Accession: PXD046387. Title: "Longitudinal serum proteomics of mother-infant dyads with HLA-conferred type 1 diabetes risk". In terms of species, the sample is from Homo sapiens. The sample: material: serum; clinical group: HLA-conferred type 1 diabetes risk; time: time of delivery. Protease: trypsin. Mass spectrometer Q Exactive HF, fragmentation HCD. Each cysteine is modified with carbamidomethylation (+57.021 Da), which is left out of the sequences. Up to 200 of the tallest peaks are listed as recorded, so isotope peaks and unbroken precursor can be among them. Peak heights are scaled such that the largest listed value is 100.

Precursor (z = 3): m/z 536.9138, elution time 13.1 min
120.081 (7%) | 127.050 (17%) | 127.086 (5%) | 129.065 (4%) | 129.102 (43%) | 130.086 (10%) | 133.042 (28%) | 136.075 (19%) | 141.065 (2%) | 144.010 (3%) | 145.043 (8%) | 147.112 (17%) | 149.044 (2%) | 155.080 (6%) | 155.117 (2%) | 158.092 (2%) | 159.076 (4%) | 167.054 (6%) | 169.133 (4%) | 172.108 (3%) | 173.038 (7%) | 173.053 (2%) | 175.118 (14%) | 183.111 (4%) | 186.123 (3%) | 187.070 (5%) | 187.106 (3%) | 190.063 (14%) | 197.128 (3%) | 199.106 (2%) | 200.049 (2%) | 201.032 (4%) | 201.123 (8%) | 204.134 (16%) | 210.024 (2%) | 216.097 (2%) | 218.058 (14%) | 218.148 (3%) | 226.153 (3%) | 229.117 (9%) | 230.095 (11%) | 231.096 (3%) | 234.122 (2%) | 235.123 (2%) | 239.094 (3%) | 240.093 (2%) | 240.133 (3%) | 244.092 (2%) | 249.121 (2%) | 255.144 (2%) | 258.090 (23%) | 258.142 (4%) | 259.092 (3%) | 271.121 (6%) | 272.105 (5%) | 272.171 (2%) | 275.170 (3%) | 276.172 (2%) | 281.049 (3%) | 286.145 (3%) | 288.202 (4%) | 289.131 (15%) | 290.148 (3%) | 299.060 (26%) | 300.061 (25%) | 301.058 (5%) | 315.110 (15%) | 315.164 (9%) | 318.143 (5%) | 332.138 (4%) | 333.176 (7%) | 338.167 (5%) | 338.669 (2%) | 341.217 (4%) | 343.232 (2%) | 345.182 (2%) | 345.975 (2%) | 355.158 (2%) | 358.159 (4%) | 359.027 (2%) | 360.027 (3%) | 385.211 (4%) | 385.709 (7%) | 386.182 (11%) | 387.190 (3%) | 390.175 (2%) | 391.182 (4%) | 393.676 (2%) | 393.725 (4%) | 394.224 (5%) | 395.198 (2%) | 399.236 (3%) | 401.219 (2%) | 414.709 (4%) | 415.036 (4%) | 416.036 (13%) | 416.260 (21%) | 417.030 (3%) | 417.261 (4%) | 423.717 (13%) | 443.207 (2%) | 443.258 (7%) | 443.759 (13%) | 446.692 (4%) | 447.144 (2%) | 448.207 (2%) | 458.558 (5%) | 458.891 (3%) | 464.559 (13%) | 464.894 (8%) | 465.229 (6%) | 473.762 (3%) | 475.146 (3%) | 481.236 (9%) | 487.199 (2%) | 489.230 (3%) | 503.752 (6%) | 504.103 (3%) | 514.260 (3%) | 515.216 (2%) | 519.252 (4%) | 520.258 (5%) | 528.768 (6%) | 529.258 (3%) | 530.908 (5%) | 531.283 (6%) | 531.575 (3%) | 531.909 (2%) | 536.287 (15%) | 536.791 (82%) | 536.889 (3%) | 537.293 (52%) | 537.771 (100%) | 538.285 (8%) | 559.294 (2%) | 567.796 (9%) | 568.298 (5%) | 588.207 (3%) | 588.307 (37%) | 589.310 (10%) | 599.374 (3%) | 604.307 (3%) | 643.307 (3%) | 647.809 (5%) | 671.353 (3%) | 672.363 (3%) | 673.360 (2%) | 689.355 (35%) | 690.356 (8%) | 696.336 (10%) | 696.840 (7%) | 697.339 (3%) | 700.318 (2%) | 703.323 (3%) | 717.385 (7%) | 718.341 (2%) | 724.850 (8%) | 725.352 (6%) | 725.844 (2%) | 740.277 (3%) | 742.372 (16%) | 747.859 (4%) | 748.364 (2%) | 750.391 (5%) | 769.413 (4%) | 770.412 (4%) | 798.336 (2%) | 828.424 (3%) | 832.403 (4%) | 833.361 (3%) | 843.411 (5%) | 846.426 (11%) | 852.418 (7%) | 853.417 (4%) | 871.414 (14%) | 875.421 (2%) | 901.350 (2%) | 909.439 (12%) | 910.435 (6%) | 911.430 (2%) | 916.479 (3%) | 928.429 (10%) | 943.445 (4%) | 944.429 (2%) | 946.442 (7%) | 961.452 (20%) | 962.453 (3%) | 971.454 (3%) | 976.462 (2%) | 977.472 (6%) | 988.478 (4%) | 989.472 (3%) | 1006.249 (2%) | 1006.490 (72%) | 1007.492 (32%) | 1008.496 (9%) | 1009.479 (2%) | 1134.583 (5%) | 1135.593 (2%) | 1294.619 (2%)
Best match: CGPCKPGYTGDQIR
Probability correct: 99%
Modifications: only the fixed ones
Molecular formula: C66H105N21O22S2
Calculated monoisotopic mass: 1607.7184 Da
Precursor mass error: +0.7 ppm
Matched intensity: 34%
Backbone bonds with an ion: 13 of 13
Species: Homo sapiens
Observed mass: 1607.720 Da
Order not shown by the fragments: none
Matched peaks: 133.042 = a1, 136.075 = immonium Y, 158.092 = y1-NH3, 175.118 = y1, 190.063 = a2, 200.049 = b2-H2O, 218.058 = b2, 286.145 = y5-NH3^2+, 288.202 = y2, 315.110 = b3, 318.143 = internal PGY, 345.182 = y6^2+, 386.182 = internal PCK, 387.190 = internal PCK iso1, 399.236 = y3-NH3, 416.260 = y3, 417.261 = y3 iso1, 443.207 = internal GPCK, 464.559 = y12^3+, 464.894 = y12^3+ iso1, 465.229 = y12^3+ iso2, 503.752 = y9^2+, 514.260 = y4-NH3, 530.908 = precursor-H2O^3+, 531.283 = y4, 567.796 = y10^2+, 568.298 = y10^2+ iso1, 588.307 = y5, 589.310 = y5 iso1, 647.809 = y11^2+, 689.355 = y6, 690.356 = y6 iso1, 696.336 = y12^2+, 696.840 = y12^2+ iso1, 697.339 = y12^2+ iso2, 703.323 = internal PCKPGY, 724.850 = y13^2+, 725.352 = y13^2+ iso1, 740.277 = b7-NH3, 852.418 = y7, 853.417 = y7 iso1, 909.439 = y8, 910.435 = y8 iso1, 911.430 = y8 iso2, 988.478 = y9-H2O, 1006.490 = y9, 1007.492 = y9 iso1, 1008.496 = y9 iso2, 1134.583 = y10, 1135.593 = y10 iso1, 1294.619 = y11